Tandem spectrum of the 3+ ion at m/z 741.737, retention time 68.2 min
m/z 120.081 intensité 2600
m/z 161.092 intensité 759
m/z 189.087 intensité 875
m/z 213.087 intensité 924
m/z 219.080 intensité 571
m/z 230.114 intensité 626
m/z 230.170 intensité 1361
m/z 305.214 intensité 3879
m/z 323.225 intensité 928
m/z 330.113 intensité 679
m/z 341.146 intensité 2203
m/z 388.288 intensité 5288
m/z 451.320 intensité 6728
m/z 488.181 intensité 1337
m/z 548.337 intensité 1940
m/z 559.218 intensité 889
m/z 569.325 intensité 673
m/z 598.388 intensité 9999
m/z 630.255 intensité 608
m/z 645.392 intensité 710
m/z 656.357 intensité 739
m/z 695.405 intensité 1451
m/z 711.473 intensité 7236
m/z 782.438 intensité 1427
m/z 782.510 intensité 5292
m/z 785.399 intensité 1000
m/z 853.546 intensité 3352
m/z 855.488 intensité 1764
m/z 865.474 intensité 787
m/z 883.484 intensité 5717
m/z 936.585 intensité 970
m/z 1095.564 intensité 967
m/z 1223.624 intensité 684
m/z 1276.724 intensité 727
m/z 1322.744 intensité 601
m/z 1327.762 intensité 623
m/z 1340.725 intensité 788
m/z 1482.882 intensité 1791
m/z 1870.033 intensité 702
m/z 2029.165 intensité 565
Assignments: y1 = 451.320, y2 = 598.388, y3 = 711.473, y4 = 782.510, y5 = 853.546, y9 = 1340.725, b2 = 189.087, b5 = 883.484, b7 = 1095.564, b8 = 1223.624, y6-CH4SO = 936.585, y9-CH4SO = 1276.724, y11-H2O = 1870.033, b5-H2O = 865.474, a2 = 161.092, a5 = 855.488, int(PD) = 213.087, int(M[+15.9949]A) = 219.080, int(PDQ) = 341.146, int(PDQM[+15.9949]) = 488.181, int(DK[+304.2071]) = 548.337, int(PDQM[+15.9949]A) = 559.218, int(PDQM[+15.9949]AA) = 630.255, int(DK[+304.2071]P) = 645.392, int(FDK[+304.2071]) = 695.405, int(SFDK[+304.2071]) = 782.438, imm. F = 120.081, intact tag = 305.214
Peptide: TSFDK[+304.2071]PDQM[+15.9949]AALFK[+304.2071]
How sure: 99%
Molecular formula: C88[13C]14H161N19[15N]4O29S; Monoisotopic mass: 2222.1902 Da; Explained intensity: 82%; Order not fixed by the main ion series: T1-S2, F3-K5, P6-D7

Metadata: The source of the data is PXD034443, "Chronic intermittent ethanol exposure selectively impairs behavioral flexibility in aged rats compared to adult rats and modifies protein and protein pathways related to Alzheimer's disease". The sample derives from Rattus norvegicus. Sample details: material: hippocampus; time: young adult (8 weeks old at start); tmt mix: ethanol gavage and water gavage rats; fraction: 6. Digestion enzyme: trypsin. MS used: Q Exactive HF.